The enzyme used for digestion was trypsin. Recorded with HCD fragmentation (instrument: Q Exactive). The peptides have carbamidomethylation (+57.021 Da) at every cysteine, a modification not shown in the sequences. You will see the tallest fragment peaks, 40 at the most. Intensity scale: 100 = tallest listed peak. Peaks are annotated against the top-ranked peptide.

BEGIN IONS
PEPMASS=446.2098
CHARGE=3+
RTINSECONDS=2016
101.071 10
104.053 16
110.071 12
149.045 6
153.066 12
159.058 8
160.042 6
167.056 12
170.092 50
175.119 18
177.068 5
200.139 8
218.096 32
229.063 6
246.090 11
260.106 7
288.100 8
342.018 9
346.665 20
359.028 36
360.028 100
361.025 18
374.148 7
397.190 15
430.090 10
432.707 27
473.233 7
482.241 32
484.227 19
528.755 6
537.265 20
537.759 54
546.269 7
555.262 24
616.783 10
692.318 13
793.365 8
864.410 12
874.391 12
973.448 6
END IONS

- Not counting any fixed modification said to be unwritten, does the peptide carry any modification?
  No, nothing to report.

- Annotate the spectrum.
  175.12 (y1 +R) | 484.23 (y4 +HGD) | 555.26 (y5 +A) | 692.32 (y6 +H) | 346.67 (y6(2+)) | 793.37 (y7 +T) | 397.19 (y7(2+)) | 864.41 (y8 +A) | 432.71 (y8(2+)) | 482.24 (y9(2+) +V) | 546.27 (y10(2+) +Q) | 246.09 (b2 +NM) | 374.15 (b3 +Q) | 473.23 (y9-18(2+)) | 537.27 (y10-18(2+)) | 537.76 (y10-17(2+)) | 229.06 (b2-17) | 218.10 (a2) | 260.11 (internal-MQ) | 101.07 (imm. Q) | 104.05 (imm. M) | 110.07 (imm. H)

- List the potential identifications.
  NMQVATHAHGDR (confidence 99%)

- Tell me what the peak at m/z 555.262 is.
  Ion: y5. m/z: 555.262. Corresponds to the last 5 residues (AHGDR), charge 1+.

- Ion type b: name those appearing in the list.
  b2 and b3.

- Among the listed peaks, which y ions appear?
  y1, y4, y5, y6, y7, y8, y9 and y10.

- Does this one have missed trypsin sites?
  Zero missed sites.